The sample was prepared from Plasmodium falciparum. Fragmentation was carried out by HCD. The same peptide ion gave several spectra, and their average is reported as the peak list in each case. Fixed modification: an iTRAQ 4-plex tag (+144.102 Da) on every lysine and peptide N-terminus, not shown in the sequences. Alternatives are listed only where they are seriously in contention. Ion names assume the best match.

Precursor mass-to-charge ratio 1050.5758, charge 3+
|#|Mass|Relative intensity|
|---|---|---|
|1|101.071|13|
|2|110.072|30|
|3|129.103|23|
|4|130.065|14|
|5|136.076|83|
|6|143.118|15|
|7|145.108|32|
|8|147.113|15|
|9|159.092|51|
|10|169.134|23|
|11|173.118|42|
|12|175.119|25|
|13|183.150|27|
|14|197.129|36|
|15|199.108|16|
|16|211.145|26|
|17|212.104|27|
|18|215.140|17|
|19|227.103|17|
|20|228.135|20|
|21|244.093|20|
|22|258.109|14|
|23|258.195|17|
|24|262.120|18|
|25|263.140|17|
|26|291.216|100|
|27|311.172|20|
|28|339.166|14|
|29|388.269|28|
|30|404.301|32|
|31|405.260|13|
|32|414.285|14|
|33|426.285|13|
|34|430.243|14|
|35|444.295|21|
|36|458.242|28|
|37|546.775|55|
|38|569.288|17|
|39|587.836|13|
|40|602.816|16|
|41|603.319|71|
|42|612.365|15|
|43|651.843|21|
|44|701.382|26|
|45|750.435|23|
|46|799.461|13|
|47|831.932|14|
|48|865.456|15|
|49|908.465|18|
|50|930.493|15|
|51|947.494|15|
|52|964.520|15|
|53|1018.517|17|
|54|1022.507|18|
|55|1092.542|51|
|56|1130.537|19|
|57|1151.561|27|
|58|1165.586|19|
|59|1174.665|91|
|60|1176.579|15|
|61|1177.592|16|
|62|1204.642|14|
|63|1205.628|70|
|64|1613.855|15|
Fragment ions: 291.216 y1 +K | 404.301 y2 +L | 750.435 y5 +NTM | 865.456 y6 +D | 964.520 y7 +V | 1174.665 y9 +PL | 587.836 y9²⁺ | 1092.542 b7 | 546.775 b7²⁺ | 1205.628 b8 +L | 603.319 b8²⁺ | 651.843 b9²⁺ +P | 701.382 b10²⁺ +V | 831.932 b12²⁺ +FN | 947.494 y7-NH3 | 930.493 b14-NH3²⁺ | 458.242 internal-PVFN | 145.108 cleaved tag
Proposed peptides:
#1 DKDTTNELPVFNLTVPLVDNTMLK	good, 90%
Matched intensity: 41%